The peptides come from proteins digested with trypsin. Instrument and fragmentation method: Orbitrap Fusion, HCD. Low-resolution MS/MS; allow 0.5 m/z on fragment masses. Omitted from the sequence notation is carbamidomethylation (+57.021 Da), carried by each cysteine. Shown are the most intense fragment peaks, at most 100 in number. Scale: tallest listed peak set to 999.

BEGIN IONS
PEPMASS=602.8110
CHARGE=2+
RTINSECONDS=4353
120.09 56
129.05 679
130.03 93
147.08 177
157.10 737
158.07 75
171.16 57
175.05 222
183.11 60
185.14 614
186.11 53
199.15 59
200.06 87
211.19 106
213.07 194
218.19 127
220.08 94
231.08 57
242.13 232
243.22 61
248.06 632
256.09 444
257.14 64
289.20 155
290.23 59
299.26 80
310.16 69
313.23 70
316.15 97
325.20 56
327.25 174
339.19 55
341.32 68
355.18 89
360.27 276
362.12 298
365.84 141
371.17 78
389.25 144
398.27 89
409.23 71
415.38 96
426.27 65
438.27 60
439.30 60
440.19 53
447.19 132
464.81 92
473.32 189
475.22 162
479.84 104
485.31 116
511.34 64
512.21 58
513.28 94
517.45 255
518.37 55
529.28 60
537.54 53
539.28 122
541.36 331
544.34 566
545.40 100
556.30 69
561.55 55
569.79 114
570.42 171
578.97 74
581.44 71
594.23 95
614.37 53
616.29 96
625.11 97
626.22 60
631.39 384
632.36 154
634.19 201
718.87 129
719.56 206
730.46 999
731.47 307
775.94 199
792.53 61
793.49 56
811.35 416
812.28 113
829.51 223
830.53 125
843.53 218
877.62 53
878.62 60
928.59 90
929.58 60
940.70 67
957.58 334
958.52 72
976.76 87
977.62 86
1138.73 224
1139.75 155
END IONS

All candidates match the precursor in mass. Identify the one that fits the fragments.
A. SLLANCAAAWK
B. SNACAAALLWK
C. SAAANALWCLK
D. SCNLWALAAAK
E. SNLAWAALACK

D, i.e. SCNLWALAAAK. Matched b and y fragment ions: 3 for A, 2 for B, 4 for C, 13 for D and 1 for E.

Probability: 0.99
Fragment matches: y1 (147.08); y2 (218.19); y3 (289.20); y4 (360.27); y5 (473.32); y6 (544.34); y7 (730.46); y7²⁺ (365.84); y8 (843.53); y9 (957.58); b2 (248.06); b3 (362.12); b4 (475.22); y1-H2O (129.05); y2-H2O (200.06); b2-NH3 (231.08); a2 (220.08); a4 (447.19); y6 13C (545.40); y7 13C (731.47); y9 13C (958.52)